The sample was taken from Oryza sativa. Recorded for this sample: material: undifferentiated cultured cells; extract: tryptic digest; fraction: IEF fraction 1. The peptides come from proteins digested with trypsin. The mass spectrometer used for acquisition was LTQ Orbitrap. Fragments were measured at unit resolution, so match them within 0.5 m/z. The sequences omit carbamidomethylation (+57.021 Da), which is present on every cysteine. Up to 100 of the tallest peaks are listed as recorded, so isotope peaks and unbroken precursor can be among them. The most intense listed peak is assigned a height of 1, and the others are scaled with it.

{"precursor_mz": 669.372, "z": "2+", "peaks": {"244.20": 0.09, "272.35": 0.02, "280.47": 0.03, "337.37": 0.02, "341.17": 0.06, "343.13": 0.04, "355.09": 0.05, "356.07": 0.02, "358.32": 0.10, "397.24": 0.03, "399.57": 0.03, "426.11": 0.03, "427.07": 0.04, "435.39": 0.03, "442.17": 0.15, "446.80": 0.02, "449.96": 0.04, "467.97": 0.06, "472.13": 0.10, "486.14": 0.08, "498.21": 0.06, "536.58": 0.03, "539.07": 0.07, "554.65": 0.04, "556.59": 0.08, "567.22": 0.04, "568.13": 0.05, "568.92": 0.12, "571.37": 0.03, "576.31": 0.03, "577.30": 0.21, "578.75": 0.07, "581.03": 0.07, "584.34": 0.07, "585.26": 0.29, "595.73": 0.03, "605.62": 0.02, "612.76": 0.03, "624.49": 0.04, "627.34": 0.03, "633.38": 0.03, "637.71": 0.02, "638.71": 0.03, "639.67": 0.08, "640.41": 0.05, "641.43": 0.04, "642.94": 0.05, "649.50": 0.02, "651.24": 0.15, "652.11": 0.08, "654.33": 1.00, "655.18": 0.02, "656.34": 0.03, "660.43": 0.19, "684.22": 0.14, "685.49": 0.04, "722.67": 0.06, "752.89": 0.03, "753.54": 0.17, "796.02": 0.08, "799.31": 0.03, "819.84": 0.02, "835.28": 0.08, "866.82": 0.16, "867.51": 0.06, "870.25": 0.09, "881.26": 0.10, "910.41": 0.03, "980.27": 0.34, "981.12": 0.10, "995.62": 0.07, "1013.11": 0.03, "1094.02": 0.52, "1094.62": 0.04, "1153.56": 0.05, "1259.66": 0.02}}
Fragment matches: b(3) (244.20); b(4) (343.13); y(4) (442.17); b(5) (472.13); b(6) (585.26); y(6) (654.33); y(6) M+1 (655.18); precursor-H2O++ (660.43); b(7) (684.22); y(7) (753.54); y(9) (995.62); y(10) (1094.62)
Best match: VSGVEIVPDPVAR
Match probability: 0.99
Competing matches: none
Modified residues: none | Molecular formula: C59H100N16O19 | Bonds covered: 6 of 12 | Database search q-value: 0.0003 | Source protein: Os07g0159800 protein (OJ1714_H10.115, A3BGR7) | Protein's organism: Oryza sativa | Observed mass: 1336.729 Da